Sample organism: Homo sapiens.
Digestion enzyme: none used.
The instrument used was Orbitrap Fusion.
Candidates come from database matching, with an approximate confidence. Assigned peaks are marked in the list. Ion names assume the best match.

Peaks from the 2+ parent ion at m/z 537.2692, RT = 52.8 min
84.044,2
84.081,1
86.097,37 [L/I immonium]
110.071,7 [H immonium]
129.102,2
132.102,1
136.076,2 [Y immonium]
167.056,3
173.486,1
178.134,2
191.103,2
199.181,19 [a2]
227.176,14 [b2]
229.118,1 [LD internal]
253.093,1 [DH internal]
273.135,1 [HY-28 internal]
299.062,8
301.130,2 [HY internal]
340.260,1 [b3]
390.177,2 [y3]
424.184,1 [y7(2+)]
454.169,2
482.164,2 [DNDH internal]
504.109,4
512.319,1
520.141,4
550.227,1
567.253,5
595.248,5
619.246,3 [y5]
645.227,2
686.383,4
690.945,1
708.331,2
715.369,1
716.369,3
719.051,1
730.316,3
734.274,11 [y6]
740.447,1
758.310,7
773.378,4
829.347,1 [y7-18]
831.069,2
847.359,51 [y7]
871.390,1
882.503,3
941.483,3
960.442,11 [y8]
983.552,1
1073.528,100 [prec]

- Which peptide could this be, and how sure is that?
  ILLDNDHYA
Confidence: near certain, 99%

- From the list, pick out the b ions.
  b2 and b3.